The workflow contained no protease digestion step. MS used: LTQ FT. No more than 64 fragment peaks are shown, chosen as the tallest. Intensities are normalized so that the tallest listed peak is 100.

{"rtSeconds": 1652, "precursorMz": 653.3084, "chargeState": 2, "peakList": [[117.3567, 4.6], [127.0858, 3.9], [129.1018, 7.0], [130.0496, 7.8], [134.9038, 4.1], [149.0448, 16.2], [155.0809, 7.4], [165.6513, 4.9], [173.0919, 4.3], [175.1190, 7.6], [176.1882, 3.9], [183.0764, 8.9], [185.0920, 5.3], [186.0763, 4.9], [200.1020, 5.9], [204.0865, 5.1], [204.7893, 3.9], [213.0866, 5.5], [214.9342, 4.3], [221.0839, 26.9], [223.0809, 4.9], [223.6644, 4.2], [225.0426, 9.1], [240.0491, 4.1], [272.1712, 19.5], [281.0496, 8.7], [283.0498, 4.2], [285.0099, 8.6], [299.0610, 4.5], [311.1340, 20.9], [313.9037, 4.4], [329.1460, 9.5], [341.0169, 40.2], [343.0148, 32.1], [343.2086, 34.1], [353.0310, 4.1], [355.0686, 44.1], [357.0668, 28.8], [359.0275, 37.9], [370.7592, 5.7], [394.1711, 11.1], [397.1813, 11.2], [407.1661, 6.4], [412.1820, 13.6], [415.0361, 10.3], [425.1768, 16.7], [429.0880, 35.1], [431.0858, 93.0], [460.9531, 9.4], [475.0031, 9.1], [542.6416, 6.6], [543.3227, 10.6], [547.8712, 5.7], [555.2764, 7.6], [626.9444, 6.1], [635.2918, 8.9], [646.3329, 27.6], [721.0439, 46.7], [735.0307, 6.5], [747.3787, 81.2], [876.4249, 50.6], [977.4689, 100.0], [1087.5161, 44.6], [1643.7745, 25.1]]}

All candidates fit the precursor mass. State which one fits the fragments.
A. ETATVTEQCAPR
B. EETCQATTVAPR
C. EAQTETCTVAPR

C
Matched b and y ions stand at 3 for A, 4 for B and 9 for C.

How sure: almost certain
Ions assigned: 175.1190: y1, 272.1712: y2, 343.2086: y3, 543.3227: y5, 646.3329: y6, 747.3787: y7, 876.4249: y8, 977.4689: y9, 329.1460: b3, 1087.5161: y10-H2O, 183.0764: b2-H2O, 311.1340: b3-H2O, 412.1820: b4-H2O, 173.0919: a2